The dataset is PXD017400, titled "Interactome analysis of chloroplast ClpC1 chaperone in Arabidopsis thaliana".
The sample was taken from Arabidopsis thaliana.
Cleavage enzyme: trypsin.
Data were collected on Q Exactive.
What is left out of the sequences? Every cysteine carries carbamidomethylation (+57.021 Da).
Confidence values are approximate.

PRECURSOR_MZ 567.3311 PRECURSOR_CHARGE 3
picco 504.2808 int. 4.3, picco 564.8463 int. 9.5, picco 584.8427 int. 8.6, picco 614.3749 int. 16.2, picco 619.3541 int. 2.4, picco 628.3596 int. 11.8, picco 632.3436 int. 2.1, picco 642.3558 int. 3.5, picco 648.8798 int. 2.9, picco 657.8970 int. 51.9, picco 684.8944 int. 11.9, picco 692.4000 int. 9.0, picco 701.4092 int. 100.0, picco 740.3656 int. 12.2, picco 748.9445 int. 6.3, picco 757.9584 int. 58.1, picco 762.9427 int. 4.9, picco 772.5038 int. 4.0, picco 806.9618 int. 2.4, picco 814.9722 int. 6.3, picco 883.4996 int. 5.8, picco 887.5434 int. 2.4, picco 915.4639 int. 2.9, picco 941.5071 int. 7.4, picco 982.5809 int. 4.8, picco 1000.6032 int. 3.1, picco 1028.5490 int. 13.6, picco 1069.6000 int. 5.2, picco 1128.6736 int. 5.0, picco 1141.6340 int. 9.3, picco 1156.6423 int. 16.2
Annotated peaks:
772.5038 y6
887.5434 y7
1000.6032 y8
1128.6736 y9
564.8463 y9^2+
614.3749 y10^2+
657.8970 y11^2+
701.4092 y12^2+
757.9584 y13^2+
814.9722 y14^2+
648.8798 y11-H2O^2+
692.4000 y12-H2O^2+
748.9445 y13-H2O^2+
Rank 1: ANLSSVQIDRELKVK (0.99)
PTMs: none | Error: +5.1 ppm | Explained intensity: 68% | Cleavages seen: 9 of 14 | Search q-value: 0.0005 | Observed mass: 1698.971 Da